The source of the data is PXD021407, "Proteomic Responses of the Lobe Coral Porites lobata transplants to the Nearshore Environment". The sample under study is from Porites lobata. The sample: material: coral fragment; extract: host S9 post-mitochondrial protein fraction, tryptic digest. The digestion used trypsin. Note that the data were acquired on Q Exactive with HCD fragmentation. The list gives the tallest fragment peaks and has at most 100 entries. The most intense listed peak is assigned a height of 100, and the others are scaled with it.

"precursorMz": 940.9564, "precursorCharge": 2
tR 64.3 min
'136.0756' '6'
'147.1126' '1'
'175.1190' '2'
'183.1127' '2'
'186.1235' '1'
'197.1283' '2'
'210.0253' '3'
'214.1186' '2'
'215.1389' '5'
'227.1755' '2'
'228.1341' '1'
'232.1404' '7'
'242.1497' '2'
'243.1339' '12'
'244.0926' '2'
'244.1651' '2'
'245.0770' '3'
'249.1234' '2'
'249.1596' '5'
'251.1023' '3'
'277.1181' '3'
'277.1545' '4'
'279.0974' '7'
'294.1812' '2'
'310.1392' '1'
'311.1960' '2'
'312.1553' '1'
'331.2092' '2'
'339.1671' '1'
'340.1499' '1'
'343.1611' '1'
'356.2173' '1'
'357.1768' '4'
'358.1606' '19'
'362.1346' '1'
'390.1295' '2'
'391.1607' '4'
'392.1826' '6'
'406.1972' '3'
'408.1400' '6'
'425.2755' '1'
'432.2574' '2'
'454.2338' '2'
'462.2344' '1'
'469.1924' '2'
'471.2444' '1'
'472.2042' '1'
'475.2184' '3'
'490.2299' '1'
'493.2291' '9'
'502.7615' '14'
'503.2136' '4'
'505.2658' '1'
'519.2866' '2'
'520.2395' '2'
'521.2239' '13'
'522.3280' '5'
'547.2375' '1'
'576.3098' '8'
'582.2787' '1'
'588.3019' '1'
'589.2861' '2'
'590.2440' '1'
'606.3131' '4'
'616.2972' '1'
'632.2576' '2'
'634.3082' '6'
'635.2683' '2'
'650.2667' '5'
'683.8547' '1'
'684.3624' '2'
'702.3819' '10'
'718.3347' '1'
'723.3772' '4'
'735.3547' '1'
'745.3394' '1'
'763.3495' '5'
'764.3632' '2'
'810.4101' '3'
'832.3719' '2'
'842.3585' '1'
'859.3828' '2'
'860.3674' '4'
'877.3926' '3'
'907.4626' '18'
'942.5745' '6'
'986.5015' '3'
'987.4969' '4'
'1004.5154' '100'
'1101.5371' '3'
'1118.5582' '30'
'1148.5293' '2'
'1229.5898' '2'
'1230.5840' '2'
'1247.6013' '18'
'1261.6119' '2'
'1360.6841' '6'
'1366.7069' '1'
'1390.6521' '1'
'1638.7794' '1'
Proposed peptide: LEDYLENPPSFGSTVGR
How sure: 0.99
Close rivals: none
Elemental formula: C83H125N21O29; Calculated monoisotopic mass: 1879.8952 Da; Precursor error: +1.6 ppm; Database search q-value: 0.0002; Protein match: Aldose 1-epimerase (PLOB_00041538, A0ABN8PCU3); Protein's organism: Porites lobata; Precursor neutral mass: 1879.898 Da; Residues the ladder does not order: L1-E2
Peak annotations:
- imm(Y), 136.0756
- y_1+, 175.1190
- a_2+, 215.1389
- y_2+, 232.1404
- b_2+, 243.1339
- int(EN), 244.0926
- int(ED), 245.0770
- int(YL-CO), 249.1596
- int(DY-CO), 251.1023
- int(YL), 277.1545
- int(DY), 279.0974
- y_3+, 331.2092
- int(LEN-H2O), 339.1671
- b_3-H2O+, 340.1499
- int(LEN), 357.1768
- b_3+, 358.1606
- int(EDY-H2O), 390.1295
- int(DYL), 392.1826
- int(YLE), 406.1972
- int(EDY), 408.1400
- y_4+, 432.2574
- y_9++, 454.2338
- a_4+, 493.2291
- y_10++, 502.7615
- b_4-H2O+, 503.2136
- y_5+, 519.2866
- int(YLEN), 520.2395
- b_4+, 521.2239
- y_6+, 576.3098
- a_5+, 606.3131
- b_5-H2O+, 616.2972
- b_5+, 634.3082
- y_7+, 723.3772
- a_6+, 735.3547
- b_6-H2O+, 745.3394
- b_6+, 763.3495
- y_8+, 810.4101
- b_7-H2O+, 859.3828
- b_7-NH3+, 860.3674
- b_7+, 877.3926
- y_9+, 907.4626
- y_10-H2O+, 986.5015
- y_10-NH3+, 987.4969
- y_10+, 1004.5154
- y_11-NH3+, 1101.5371
- y_11+, 1118.5582
- y_12-H2O+, 1229.5898
- y_12-NH3+, 1230.5840
- y_12+, 1247.6013
- y_13+, 1360.6841
- y_15+, 1638.7794